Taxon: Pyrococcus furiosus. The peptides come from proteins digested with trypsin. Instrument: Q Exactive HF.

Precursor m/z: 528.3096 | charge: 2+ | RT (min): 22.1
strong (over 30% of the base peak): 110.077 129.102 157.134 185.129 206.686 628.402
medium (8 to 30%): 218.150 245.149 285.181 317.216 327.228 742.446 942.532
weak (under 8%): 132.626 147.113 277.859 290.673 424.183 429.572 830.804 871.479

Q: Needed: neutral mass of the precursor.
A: 1054.605 Da, calculated as (m/z − 1.00728) × 2.

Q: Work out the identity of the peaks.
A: {"147.113": "y1+ +K", "218.150": "y2+ +A", "317.216": "y3+ +V", "628.402": "y6+ +PTI", "742.446": "y7+ +N", "942.532": "y9+ +AE", "185.129": "b2+ +IA", "129.102": "y1-H2O+", "157.134": "a2+"}

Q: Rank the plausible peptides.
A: IAENPTIVAK
Conf.: 99%

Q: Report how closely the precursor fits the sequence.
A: The m/z calculates to 528.3084, so the error is +2.3 ppm.

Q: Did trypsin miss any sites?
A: It has none.